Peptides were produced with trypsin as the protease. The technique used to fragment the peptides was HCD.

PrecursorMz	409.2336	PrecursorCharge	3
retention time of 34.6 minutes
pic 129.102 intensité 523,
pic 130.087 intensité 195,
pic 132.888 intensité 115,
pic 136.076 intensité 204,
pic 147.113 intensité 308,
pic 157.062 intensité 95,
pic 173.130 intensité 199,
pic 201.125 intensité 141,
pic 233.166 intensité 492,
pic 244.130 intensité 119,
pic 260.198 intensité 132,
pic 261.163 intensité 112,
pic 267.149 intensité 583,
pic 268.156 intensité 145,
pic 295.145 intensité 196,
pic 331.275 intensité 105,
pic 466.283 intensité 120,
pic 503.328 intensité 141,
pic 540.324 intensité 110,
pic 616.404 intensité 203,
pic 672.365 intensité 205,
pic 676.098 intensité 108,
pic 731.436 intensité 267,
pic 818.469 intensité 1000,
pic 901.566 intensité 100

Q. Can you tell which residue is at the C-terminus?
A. Lysine [K].

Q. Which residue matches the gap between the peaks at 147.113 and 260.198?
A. The difference is 113.085, which corresponds to leucine or isoleucine (L/I), residue mass 113.084.

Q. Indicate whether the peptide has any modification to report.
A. Modifications to report: none.

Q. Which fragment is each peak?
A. 818.469 = y7 | 267.149 = a2 | 129.102 = y1-H2O | 233.166 = int FL-CO | 147.113 = y1 | 731.436 = y6 | 616.404 = y5 | 173.130 = int LS-CO | 295.145 = b2 | 130.087 = y1-NH3 | 503.328 = y4 | 201.125 = int LS | 260.198 = y2 | 466.283 = y8 2+ | 244.130 = int DK | 261.163 = int FL

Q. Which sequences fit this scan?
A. FFLSDLDKLK
Match probability: 99%

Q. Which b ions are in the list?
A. b2.

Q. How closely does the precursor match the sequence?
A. Against the calculated m/z of 409.2324, the error is +2.9 ppm.

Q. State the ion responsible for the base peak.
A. For m/z 818.469, the assignment is y7: the last 7 residues (SDLDKLK), charge 1+.